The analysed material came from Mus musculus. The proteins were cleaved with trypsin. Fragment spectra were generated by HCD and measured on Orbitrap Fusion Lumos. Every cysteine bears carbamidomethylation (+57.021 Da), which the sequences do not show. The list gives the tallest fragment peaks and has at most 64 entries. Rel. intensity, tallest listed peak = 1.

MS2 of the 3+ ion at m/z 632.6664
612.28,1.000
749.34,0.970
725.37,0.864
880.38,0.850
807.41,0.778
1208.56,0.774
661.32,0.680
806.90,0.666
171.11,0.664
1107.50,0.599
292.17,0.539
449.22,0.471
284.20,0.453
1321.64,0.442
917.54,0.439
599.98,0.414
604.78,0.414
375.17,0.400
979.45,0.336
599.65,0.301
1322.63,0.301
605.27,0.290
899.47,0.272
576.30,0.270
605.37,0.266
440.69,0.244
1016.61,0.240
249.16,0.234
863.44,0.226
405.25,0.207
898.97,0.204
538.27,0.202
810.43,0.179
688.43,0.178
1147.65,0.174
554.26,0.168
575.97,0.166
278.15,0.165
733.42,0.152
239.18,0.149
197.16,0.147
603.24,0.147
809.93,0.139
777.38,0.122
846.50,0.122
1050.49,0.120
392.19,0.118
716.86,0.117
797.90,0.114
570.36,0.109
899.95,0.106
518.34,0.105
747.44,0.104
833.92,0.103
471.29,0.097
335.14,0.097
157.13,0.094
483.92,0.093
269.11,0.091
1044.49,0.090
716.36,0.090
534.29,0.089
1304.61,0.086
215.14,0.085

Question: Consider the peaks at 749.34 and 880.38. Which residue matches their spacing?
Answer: The gap equals 131.04 and corresponds to methionine (M), which has a residue mass of 131.04.

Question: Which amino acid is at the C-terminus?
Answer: Lysine, written K.

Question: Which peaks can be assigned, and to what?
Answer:
y2 +MK	278.15
y3 +N	392.19
y4 +G	449.22
y5 +Y	612.28
y6 +H	749.34
y6^2	375.17
y7 +M	880.38
y7^2	440.69
y8 +V	979.45
y9 +A	1050.49
y10 +G	1107.50
y10^2	554.26
y11 +T	1208.56
y11^2	604.78
y12 +L	1321.64
y12^2	661.32
y13^2 +K	725.37
y14^2 +Y	806.90
y14^3	538.27
y15^2 +I	863.44
y15^3	575.97
y16^2 +A	898.97
y16^3	599.65
b2 +VA	171.11
b3 +I	284.20
b6 +YKL	688.43
b8 +TG	846.50
b9 +A	917.54
b10 +V	1016.61
b11 +M	1147.65
b15^2	809.93
y12-NH3	1304.61
y13-H2O^2	716.36
y13-NH3^2	716.86
y14-H2O^2	797.90
internal LT	215.14
internal MH	269.11
internal YK	292.17
internal YGN	335.14
internal IYK	405.25
internal IYKL	518.34
y15^3 isotope	576.30
y16^3 isotope	599.98
y14^2 isotope	807.41
b15^2 isotope	810.43
y16^2 isotope	899.47

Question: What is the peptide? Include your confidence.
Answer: VAIYKLTGAVMHYGNMK
Estimated confidence: 0.99
Not ruled out: none found